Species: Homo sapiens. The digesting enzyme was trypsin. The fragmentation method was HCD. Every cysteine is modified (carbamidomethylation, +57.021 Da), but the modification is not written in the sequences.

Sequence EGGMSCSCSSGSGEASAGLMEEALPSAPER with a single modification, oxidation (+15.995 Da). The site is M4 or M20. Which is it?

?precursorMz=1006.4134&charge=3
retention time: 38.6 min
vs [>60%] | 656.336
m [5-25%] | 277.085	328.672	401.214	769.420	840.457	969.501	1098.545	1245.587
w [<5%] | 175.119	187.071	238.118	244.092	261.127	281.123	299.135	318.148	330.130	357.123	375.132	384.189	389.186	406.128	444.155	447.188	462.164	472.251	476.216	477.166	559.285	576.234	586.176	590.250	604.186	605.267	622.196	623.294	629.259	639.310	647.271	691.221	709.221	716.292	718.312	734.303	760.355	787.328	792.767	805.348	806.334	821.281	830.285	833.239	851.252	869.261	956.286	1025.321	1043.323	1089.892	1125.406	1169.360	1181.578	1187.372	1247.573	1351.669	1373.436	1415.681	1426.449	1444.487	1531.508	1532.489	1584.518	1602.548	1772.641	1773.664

The modification resides on M20; written in full, EGGMSCSCSSGSGEASAGLM(ox)EEALPSAPER. M20 fits y11 at 1245.587, y13 at 1415.681 and b15 at 1444.487; the alternative, M4, fails to.

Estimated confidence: 0.99
Marked peaks: 175.119 y1; 187.071 b2; 244.092 b3; 261.127 internal LM(ox); 277.085 internal M(ox)E; 318.148 internal GLM(ox); 328.672 y6²⁺; 330.130 internal EEA; 357.123 b4-H2O; 375.132 b4; 384.189 y3-NH3; 389.186 internal AGLM(ox); 401.214 y3; 406.128 internal M(ox)EE; 444.155 b5-H2O; 447.188 internal GLM(ox)E; 462.164 b5; 472.251 y4; 477.166 internal M(ox)EEA; 559.285 y5; 604.186 b6-H2O; 622.196 b6; 623.294 y11²⁺; 639.310 y6-NH3; 656.336 y6; 691.221 b7-H2O; 709.221 b7; 769.420 y7; 840.457 y8; 851.252 b8-H2O; 869.261 b8; 956.286 b9; 969.501 y9; 1025.321 b10-H2O; 1043.323 b10; 1098.545 y10; 1169.360 b12-H2O; 1181.578 y11-CH4SO; 1187.372 b12; 1245.587 y11; 1373.436 b14; 1415.681 y13; 1444.487 b15; 1531.508 b16; 1584.518 b17-H2O; 1602.548 b17; 1772.641 b19